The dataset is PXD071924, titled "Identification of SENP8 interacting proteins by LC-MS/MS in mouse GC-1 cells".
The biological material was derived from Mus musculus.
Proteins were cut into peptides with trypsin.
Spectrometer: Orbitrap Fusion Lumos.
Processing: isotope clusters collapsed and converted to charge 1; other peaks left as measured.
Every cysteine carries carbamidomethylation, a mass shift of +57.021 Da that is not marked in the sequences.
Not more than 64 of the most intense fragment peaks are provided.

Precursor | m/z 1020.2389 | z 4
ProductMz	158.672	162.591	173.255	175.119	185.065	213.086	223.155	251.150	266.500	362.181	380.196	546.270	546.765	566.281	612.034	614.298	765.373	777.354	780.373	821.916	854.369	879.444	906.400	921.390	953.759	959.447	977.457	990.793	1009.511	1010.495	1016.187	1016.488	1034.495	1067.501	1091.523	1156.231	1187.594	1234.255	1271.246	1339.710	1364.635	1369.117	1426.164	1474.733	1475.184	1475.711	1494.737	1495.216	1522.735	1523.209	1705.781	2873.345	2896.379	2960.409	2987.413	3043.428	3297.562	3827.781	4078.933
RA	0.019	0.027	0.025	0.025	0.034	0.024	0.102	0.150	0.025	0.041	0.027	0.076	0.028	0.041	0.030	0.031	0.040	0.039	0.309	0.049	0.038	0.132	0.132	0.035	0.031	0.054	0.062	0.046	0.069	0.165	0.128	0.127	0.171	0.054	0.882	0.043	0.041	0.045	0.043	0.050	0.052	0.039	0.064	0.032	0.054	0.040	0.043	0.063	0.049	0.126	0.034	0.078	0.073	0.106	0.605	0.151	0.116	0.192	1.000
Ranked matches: {"HLESFYEKPPPGFIKEDETKPEDCIPDVPGNEHAR": 0.90}
Modifications: only the fixed ones
Share of listed intensity explained: 54%
From protein: Retinitis pigmentosa 9 protein homolog (rp9, P97762)
Location: 39-73
Precursor neutral mass: 4076.926 Da
Order taken from the database: H1-L2, S4-F5, P10-F13, K15-K20, P21-D23, C24-I25, P26-D27, P29-A34
Fragment assignments:
175.12 y1
213.09 internal PD
223.16 a2
251.15 b2
362.18 b3-18
380.20 b3
546.27 y10(2+)
566.28 b9(2+)
614.30 b5
765.37 b13(2+)
777.35 b6
780.37 y7
821.92 b14(2+)
879.44 y8
906.40 b7
959.45 y17-17(2+)
977.46 y9-17
1016.49 b8-18
1034.50 b8
1091.52 y10
1187.59 y11-17
1364.64 y12
1522.74 y27(2+)
1705.78 y15
2987.41 b25
3827.78 y33